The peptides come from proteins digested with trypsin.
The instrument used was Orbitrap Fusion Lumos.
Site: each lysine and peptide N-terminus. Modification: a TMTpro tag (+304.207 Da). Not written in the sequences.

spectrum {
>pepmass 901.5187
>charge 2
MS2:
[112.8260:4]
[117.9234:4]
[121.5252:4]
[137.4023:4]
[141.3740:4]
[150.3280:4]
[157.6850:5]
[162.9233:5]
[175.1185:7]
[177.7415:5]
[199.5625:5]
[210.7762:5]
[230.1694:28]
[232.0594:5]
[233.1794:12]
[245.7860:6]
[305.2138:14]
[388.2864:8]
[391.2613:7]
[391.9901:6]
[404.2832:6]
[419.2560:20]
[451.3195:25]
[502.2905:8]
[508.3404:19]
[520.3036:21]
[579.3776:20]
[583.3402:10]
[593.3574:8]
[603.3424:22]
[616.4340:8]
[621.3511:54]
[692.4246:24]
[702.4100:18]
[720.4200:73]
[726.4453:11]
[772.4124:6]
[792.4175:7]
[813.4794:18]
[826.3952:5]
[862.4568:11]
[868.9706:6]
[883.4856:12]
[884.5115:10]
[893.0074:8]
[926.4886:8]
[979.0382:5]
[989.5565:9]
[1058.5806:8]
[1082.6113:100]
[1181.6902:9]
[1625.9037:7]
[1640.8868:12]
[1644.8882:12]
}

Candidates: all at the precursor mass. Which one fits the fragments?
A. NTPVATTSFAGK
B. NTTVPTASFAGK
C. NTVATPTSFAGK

B.

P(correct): 0.99
Fragment ions: 305.2138 = intact tag, 391.2613 = a1, 419.2560 = b1, 451.3195 = y1, 502.2905 = b2-H2O, 508.3404 = y2, 520.3036 = b2, 579.3776 = y3, 593.3574 = a3, 603.3424 = b3-H2O, 621.3511 = b3, 692.4246 = a4, 702.4100 = b4-H2O, 720.4200 = b4, 726.4453 = y4, 813.4794 = y5, 884.5115 = y6, 893.0074 = p-NH3(2+), 989.5565 = b7, 1058.5806 = b8-H2O, 1082.6113 = y8, 1181.6902 = y9